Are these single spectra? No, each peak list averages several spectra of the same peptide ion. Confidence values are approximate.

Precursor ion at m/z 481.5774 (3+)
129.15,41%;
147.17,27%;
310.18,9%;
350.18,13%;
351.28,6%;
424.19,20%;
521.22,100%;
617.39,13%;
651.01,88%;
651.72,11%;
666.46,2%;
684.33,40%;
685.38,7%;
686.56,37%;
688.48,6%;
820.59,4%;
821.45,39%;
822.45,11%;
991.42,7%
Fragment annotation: y1 at 147.17, y2 at 310.18, y4 at 424.19, y5 at 521.22, y6 at 684.33, y7 at 821.45, y12++ at 651.01, y13++ at 686.56, y1-H2O at 129.15, y3-NH3 at 350.18, y6-H2O at 666.46, y6 13C at 685.38, y7 13C at 822.45
Matches: {"AAASLAHHYPGGYK": "near certain, 99%"}
Modified residues: none
Molecular formula: C66H95N19O18
Calculated mass: 1441.7102 Da

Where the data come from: The biological source of the sample is Escherichia coli. The data were collected using HCD fragmentation. MS2 resolution: low (0.5 m/z tolerance).